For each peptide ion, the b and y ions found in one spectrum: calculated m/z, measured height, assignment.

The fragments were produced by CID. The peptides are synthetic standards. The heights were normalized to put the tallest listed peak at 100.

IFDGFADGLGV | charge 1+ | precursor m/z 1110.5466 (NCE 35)
376.1867 2 b3
433.2082 1 b4
460.2402 3 y5
531.2773 6 y6
580.2766 3 b5
651.3137 7 b6
678.3457 2 y7
735.3672 6 y8
766.3406 23 b7
823.3621 20 b8
850.3941 7 y9
936.4462 100 b9
993.4677 48 b10

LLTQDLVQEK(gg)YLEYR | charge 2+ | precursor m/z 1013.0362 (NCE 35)
328.2231 7 b3
338.1823 59 y2
456.2816 5 b4
467.2249 42 y3
557.7800 2 y7²⁺
571.3086 15 b5
580.3090 52 y4
621.8093 4 y8²⁺
641.8537 6 b10²⁺
671.3435 7 y9²⁺
684.3926 4 b6
727.8856 5 y10²⁺
743.3723 100 y5
779.9274 7 b12²⁺
783.4611 4 b7
785.3990 7 y11²⁺
844.4487 5 b13²⁺
849.4283 17 y12²⁺
899.9521 19 y13²⁺
911.5197 5 b8
925.9803 5 b14²⁺
956.4942 86 y14²⁺
985.5101 24 y6
1040.5623 4 b9
1114.5527 4 y7
1242.6113 3 y8
1282.7002 44 b10
1445.7634 40 b11
1454.7638 2 y10
1558.8475 56 b12
1569.7908 1 y11
1687.8901 41 b13
1850.9535 26 b14

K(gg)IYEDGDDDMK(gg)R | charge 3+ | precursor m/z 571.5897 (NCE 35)
175.1190 7 y1
209.1321 1 y2²⁺
274.6523 14 y3²⁺
324.6712 3 b4²⁺
332.1658 17 y4²⁺
356.2292 34 b2
382.1847 5 b5²⁺
389.6792 22 y5²⁺
410.6954 4 b6²⁺
417.2568 50 y2
447.1927 19 y6²⁺
468.2089 6 b7²⁺
475.7035 48 y7²⁺
519.2925 26 b3
525.7224 7 b8²⁺
548.2973 44 y3
583.2358 5 b9²⁺
597.7382 7 y9²⁺
648.3351 20 b4
663.3243 37 y4
679.2699 100 y10²⁺
735.8119 17 y11²⁺
763.3621 27 b5
769.8250 8 b11²⁺
778.3512 20 y5
820.3835 10 b6
893.3782 6 y6
935.4105 12 b7
950.3996 5 y7
1050.4375 6 b8
1065.4265 4 y8
1165.4644 7 b9

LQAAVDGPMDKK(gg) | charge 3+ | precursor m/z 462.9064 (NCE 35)
195.1290 19 y2²⁺
242.1499 36 b2
261.1557 2 y1
313.1870 8 b3
366.6891 35 y5²⁺
384.2242 5 b4
389.2507 19 y2
395.1998 33 y6²⁺
452.7133 19 y7²⁺
483.2926 7 b5
502.2475 9 y8²⁺
504.2776 20 y3
537.7661 19 y9²⁺
563.7817 44 b11²⁺
573.2846 100 y10²⁺
598.3195 11 b6
635.3181 11 y4
637.3139 33 y11²⁺
655.3409 12 b7
732.3709 6 y5
752.3937 4 b8
789.3923 6 y6
904.4193 4 y7
998.4612 6 b10

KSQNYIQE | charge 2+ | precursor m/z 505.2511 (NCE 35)
148.0604 12 y1
216.1343 1 b2
276.1190 39 y2
311.1532 3 b5²⁺
344.1928 6 b3
367.6952 21 b6²⁺
389.2031 20 y3
431.7245 45 b7²⁺
458.2358 9 b4
552.2664 7 y4
621.2991 36 b5
666.3093 5 y5
734.3832 100 b6
794.3679 1 y6
862.4418 93 b7

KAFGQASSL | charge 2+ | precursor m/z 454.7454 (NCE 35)
132.1019 10 y1
200.1394 13 b2
219.1339 60 y2
266.6476 3 b5²⁺
302.1661 3 b6²⁺
306.1660 37 y3
345.6821 3 b7²⁺
347.2078 32 b3
377.2031 44 y4
389.1981 16 b8²⁺
404.2292 15 b4
505.2617 11 y5
532.2878 76 b5
562.2831 37 y6
603.3250 79 b6
690.3569 92 b7
709.3515 29 y7
777.3890 100 b8
780.3887 18 y8

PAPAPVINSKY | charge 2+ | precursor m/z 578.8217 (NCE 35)
169.0972 4 b2
182.0812 4 y1
266.1499 2 b3
310.1761 3 y2
337.1870 9 b4
397.2082 4 y3
410.7318 9 y7²⁺
488.2847 6 b10²⁺
494.7767 100 y9²⁺
511.2511 4 y4
530.2953 4 y10²⁺
533.3082 3 b6
624.3351 3 y5
646.3923 5 b7
760.4352 2 b8
820.4564 32 y7
847.4672 2 b9
891.4935 2 y8
975.5622 2 b10
988.5462 44 y9

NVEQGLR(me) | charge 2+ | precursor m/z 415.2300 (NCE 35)
189.1346 3 y1
214.1186 34 b2
302.2187 1 y2
308.6743 1 y5²⁺
343.1612 7 b3
358.2085 5 y6²⁺
359.2401 9 y3
471.2198 3 b4
487.2987 16 y4
616.3413 100 y5
641.3253 2 b6

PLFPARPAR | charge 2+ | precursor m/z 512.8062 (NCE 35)
175.1190 32 y1
211.1441 72 b2
246.1561 2 y2
250.1586 1 y4²⁺
285.6772 2 y5²⁺
334.2036 60 y6²⁺
341.7054 4 b6²⁺
343.2088 36 y3
358.2125 33 b3
407.7378 100 y7²⁺
425.7503 3 b8²⁺
455.2653 11 b4
464.2798 27 y8²⁺
499.3099 15 y4
526.3024 1 b5
570.3470 5 y5
667.3998 74 y6
682.4035 23 b6
779.4563 3 b7
814.4683 18 y7
850.4934 45 b8
927.5523 3 y8

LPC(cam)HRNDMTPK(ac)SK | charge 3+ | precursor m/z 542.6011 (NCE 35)
211.1441 7 b2
234.1448 4 y2
251.1552 4 y4²⁺
301.6790 4 y5²⁺
332.6710 7 b5²⁺
371.1747 7 b3
389.6925 7 b6²⁺
447.2060 50 b7²⁺
481.7342 4 y8²⁺
501.3031 43 y4
508.2337 11 b4
512.7262 18 b8²⁺
559.7848 18 y9²⁺
563.2501 18 b9²⁺
602.3508 14 y5
628.3142 50 y10²⁺
696.8292 18 b11²⁺
708.3295 75 y11²⁺
733.3913 36 y6
740.3452 18 b12²⁺
756.8560 100 y12²⁺

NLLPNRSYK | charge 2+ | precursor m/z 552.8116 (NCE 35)
228.1343 13 b2
310.1761 1 y2
341.2183 27 b3
382.7061 5 y6²⁺
397.2082 1 y3
439.2481 28 y7²⁺
495.7902 5 y8²⁺
667.3522 1 y5
764.4050 100 y6
795.4471 2 b7
877.4890 18 y7
958.5105 6 b8

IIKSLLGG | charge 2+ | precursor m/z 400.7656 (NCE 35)
133.0608 5 y2
227.1754 28 b2
246.1448 3 y3
278.1969 2 b5²⁺
287.6816 1 y6²⁺
334.7389 7 b6²⁺
344.2236 4 y7²⁺
355.2704 3 b3
363.2496 9 b7²⁺
442.3024 3 b4
446.2609 3 y5
555.3865 6 b5
574.3559 100 y6
668.4705 18 b6
687.4399 9 y7

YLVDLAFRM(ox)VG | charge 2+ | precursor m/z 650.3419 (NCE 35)
277.1547 12 b2
322.1431 3 y3
376.2231 4 b3
462.7340 2 y8²⁺
478.2442 16 y4
489.7740 3 b8²⁺
491.2500 7 b4
512.2682 5 y9²⁺
563.2917 100 b9²⁺
568.8102 2 y10²⁺
604.3341 18 b5
612.8259 62 b10²⁺
625.3126 27 y5
675.3712 11 b6
696.3497 29 y6
809.4338 10 y7
822.4396 9 b7
924.4608 21 y8
978.5407 11 b8
1023.5292 21 y9
1125.5762 16 b9